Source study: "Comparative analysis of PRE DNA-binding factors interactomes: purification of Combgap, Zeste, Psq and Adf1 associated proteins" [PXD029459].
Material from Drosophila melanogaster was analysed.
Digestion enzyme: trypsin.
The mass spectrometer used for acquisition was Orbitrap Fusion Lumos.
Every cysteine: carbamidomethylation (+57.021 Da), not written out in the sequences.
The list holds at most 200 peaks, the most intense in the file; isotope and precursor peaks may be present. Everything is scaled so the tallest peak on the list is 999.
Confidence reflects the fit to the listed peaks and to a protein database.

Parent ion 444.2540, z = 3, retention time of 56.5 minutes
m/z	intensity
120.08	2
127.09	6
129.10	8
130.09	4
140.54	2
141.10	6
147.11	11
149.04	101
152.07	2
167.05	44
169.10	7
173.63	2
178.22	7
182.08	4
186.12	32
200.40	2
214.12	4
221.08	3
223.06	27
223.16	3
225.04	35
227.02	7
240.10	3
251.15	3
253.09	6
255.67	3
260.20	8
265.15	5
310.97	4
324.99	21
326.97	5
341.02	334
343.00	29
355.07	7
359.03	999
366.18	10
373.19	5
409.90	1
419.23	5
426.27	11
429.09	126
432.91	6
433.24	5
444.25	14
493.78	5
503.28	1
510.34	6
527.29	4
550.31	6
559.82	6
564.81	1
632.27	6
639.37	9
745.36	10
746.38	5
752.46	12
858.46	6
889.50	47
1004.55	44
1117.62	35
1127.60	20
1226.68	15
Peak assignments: y1 (147.11) | y2 (260.20) | y4 (510.34) | y5 (639.37) | y6 (752.46) | y8 (1004.55) | y9 (1117.62) | b2 (214.12) | y1-18 (129.10) | y1-17 (130.09) | y8-18^2 (493.78) | y9-18^2 (550.31) | b9-18^2 (527.29) | a2 (186.12) | precursor^3 (444.25)
Candidate sequences:
1. NVIDHIEHLLK: fairly confident, 90%
Modifications: none
Mass error: -0.2 ppm
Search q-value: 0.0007
Protein's organism: Drosophila melanogaster
Precursor neutral mass: 1329.740 Da
Residues whose order the peaks leave open: N1-V2, D4-H5, H8-L9